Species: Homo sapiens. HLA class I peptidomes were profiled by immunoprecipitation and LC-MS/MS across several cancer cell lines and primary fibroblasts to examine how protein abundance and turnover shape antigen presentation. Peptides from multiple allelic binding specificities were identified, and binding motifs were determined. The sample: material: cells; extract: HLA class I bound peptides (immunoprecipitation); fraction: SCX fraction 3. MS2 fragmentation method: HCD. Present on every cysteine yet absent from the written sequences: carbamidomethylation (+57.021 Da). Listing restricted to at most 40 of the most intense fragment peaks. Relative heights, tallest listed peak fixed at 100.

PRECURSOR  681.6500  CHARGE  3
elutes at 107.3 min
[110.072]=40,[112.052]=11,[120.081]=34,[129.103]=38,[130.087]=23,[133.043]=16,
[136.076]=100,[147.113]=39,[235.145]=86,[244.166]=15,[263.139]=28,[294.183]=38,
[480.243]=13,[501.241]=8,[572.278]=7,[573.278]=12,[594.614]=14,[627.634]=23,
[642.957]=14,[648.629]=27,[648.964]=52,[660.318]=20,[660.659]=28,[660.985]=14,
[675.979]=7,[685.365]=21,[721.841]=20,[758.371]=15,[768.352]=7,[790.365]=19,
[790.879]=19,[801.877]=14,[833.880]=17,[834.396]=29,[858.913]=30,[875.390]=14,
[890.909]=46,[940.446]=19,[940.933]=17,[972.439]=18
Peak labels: 147.113 -> y1 | 294.183 -> y2 | 480.243 -> y4 | 721.841 -> y12^2 | 790.365 -> y13^2 | 833.880 -> y14^2 | 890.909 -> y15^2 | 972.439 -> y16^2 | 648.629 -> y16^3 | 263.139 -> b2 | 572.278 -> b10^2 | 875.390 -> b15^2 | 129.103 -> y1-18 | 130.087 -> y1-17 | 758.371 -> y13-64^2 | 858.913 -> y15-64^2 | 940.446 -> b8-17 | 801.877 -> b14-18^2 | 235.145 -> a2 | 660.318 -> p-64^3 | 675.979 -> p-17^3 | 110.072 -> imm. H | 120.081 -> imm. F | 133.043 -> imm. C(cam) | 136.076 -> imm. Y | 648.964 -> y16^3 13C
Matches:
* VYNSHSLRADCLM[Oxidation]GEFK (prob. 0.99)
Theoretical neutral mass: 2041.9350 Da
Precursor error: -3.3 ppm
Bonds covered: 9 of 16
Protein: Myoferlin (MYOF, Q9NZM1)
Protein positions: 265-281
Species: Homo sapiens
Observed mass: 2041.928 Da
Order not shown by the fragments: S6-D10, C11-M13, G14-E15